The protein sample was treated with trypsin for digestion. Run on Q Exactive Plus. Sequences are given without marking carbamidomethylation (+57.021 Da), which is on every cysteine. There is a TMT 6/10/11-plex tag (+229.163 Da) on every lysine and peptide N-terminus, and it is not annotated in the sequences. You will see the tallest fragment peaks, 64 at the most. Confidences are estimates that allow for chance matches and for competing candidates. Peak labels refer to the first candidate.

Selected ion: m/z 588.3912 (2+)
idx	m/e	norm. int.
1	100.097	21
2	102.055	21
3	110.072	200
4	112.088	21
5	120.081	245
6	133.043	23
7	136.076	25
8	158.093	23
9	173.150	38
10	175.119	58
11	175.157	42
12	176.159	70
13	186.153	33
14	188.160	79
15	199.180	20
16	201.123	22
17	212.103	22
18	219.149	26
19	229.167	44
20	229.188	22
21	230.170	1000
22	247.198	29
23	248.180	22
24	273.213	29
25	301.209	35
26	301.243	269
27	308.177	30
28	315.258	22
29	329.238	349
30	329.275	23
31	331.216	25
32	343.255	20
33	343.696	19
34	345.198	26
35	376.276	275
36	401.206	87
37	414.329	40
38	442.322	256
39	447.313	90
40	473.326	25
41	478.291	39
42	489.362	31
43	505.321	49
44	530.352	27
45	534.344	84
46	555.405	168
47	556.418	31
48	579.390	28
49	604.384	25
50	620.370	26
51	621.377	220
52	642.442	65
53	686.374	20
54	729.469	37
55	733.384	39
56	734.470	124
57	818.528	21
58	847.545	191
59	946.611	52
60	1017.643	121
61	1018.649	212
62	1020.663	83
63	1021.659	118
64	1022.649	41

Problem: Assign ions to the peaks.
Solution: {"y1 +K": 376.28, "y2 +A": 447.31, "y3 +S": 534.34, "y4 +S": 621.38, "y6 +LL": 847.55, "b1 +V": 329.24, "b2 +L": 442.32, "b3 +L": 555.41, "b4 +S": 642.44, "b5 +S": 729.47, "a1": 301.24, "a2": 414.33, "prec-18^2": 579.39, "intact tag": 230.17}

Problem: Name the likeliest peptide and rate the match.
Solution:
  VLLSSAK 99%

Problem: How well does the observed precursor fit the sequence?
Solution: Theory gives m/z 588.3918; the error is then -1.1 ppm.